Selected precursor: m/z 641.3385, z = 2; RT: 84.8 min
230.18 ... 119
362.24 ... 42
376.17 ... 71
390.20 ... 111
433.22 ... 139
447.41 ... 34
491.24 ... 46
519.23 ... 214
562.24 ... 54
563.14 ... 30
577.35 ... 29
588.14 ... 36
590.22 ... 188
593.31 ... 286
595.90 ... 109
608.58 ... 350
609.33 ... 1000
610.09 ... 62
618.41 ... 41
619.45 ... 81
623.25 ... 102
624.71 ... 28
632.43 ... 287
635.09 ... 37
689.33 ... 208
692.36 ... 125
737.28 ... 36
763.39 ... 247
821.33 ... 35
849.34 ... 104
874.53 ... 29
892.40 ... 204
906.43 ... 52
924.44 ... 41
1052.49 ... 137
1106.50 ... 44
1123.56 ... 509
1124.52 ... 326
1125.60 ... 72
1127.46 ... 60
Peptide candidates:
1) [TMT6plex]-C[Carbamidomethyl]EAVC[Carbamidomethyl]GK[TMT6plex] - confident
Molecular formula: C47[13C]8H94N12[15N]2O16S2; Monoisotopic mass: 1280.6623 Da; Precursor error: +0.1 ppm; Share of listed intensity explained: 43%; Backbone bonds with an ion: 6 of 6; Protein match: Haptoglobin (Hp, P06866); Protein positions: 86-92
Annotation:
  362.24 a1
  376.17 y1
  390.20 b1
  433.22 y2
  491.24 a2
  519.23 b2
  562.24 a3
  590.22 b3
  593.31 y3
  632.43 parent-H2O++
  689.33 b4
  692.36 y4
  763.39 y5
  821.33 a5
  849.34 b5
  874.53 y6-H2O
  892.40 y6
  906.43 b6

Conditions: The sample was prepared from Rattus norvegicus. The peptides result from digestion with trypsin. Note that the data were acquired on Orbitrap Fusion Lumos with CID fragmentation. Fragments were measured at unit resolution, so match them within 0.5 m/z.